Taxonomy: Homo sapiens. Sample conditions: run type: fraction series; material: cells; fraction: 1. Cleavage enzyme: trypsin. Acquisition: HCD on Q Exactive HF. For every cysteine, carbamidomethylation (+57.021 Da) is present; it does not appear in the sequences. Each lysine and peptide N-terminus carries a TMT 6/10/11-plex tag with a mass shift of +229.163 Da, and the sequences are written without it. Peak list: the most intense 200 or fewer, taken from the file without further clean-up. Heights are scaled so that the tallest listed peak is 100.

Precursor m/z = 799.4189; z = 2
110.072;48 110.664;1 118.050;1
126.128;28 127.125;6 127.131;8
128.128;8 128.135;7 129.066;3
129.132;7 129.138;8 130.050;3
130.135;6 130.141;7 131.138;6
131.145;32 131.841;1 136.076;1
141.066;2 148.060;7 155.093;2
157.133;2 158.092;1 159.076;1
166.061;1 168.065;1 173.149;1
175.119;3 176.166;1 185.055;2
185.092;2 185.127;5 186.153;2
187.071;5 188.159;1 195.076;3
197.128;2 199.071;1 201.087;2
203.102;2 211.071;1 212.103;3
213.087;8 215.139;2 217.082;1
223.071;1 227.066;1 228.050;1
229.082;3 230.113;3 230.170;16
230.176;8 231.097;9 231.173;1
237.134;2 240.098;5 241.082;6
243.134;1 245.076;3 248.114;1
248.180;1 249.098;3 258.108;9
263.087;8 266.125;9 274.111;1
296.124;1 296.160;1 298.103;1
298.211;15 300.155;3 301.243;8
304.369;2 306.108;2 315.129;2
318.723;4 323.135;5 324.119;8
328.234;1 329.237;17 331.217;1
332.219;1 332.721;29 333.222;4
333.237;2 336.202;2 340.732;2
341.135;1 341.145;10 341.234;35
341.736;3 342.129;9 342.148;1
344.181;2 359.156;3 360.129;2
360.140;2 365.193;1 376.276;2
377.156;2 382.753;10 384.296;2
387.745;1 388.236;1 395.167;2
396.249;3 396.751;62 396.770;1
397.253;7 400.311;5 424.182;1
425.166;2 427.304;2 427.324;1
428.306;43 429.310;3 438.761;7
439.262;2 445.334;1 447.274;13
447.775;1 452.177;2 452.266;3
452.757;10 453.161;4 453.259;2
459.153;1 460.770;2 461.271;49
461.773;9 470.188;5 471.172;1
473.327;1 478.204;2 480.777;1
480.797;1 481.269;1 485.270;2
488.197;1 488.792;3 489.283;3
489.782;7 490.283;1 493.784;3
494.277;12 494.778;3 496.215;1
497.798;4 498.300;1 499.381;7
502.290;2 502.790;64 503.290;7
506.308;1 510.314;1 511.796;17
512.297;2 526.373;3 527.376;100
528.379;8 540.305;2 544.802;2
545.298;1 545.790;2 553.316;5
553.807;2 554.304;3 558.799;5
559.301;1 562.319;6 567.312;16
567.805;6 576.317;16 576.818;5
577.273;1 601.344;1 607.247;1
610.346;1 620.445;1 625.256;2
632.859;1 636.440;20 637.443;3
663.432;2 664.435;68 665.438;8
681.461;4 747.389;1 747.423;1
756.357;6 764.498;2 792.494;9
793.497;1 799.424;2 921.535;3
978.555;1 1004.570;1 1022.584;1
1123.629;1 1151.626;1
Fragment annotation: y1 (148.060), y2 (263.087), b1 (329.237), b2 (428.306), b3 (527.376), b4 (664.435), b5 (792.494), b6 (921.535), b6++ (461.271), b7 (1022.584), b7++ (511.796), b8 (1151.626), b8++ (576.317), b9++ (632.859), y1-H2O (130.050), y2-H2O (245.076), b6-H2O++ (452.266), b6-NH3++ (452.757), b7-H2O (1004.570), b7-H2O++ (502.790), b8-H2O++ (567.312), b8-NH3++ (567.805), a1 (301.243), a2 (400.311), a3 (499.381), a4 (636.440), a5 (764.498), a8 (1123.629), internal-IA-CO (157.133), internal-AD-CO (159.076), internal-IA (185.127), internal-AD (187.071), internal-ET-CO (203.102), internal-ET-H2O (213.087), internal-EI-CO (215.139), internal-QE-CO (230.113), internal-ET (231.097), internal-VH (237.134), internal-QE-H2O (240.098), internal-EI (243.134), internal-QE (258.108), internal-HQ (266.125), internal-IAD (300.155), internal-VVH (336.202), internal-QET-H2O (341.145), internal-ETE-H2O (342.129), internal-TEI (344.181), internal-QET (359.156), internal-ETE (360.140), internal-VHQ (365.193), internal-HQE-H2O (377.156), internal-HQE (395.167), internal-QETE (488.197), internal-HQET (496.215), H immonium (110.072), tag ion (230.170), tag reporter (126.128), tag reporter (127.125), tag reporter (127.131), tag reporter (128.128), tag reporter (128.135), tag reporter (129.132), tag reporter (129.138), tag reporter (130.135), tag reporter (130.141), tag reporter (131.138), tag reporter (131.145), tag ion isotope (231.173), b2 isotope (429.310), b6-NH3++ isotope (453.259), b6++ isotope (461.773), b7-H2O++ isotope (503.290), b7++ isotope (512.297), b3 isotope (528.379), b8++ isotope (576.818), a4 isotope (637.443), b4 isotope (665.438), b5 isotope (793.497)
First choice: VVVHQETEIADE
How sure: 99%
PTMs: only the fixed ones
Chemical formula: C66[13C]4H113N16[15N]O25
Mass error: +2.2 ppm
Cleavages seen: 11 of 11
Organism: Homo sapiens